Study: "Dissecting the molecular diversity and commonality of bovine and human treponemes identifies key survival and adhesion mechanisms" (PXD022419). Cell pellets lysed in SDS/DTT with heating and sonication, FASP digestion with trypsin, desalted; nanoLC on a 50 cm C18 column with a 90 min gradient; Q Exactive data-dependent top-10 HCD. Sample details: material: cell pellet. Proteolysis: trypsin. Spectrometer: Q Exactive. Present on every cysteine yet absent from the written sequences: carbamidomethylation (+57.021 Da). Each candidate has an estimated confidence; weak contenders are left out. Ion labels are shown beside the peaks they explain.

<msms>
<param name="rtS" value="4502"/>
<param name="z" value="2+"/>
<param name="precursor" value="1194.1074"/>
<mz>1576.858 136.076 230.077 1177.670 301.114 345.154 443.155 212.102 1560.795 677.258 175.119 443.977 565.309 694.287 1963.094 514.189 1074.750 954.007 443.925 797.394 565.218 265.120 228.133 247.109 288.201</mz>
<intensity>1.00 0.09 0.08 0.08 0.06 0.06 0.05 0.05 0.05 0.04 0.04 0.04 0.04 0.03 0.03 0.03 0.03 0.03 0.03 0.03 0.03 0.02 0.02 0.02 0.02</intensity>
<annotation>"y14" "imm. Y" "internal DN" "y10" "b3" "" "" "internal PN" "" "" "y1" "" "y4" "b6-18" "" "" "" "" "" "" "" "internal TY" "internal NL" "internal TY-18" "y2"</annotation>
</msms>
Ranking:
#1 ADNFTYVPNTSPFVIGVYNLR | 0.90
Mods: none
Formula: C111H163N27O32
Precursor error: +1.9 ppm
Explained intensity: 78%
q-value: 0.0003
Source protein: CheR methyltransferase, SAM binding domain protein (cheR, A0A0B7GXL6)
Neutral mass: 2386.200 Da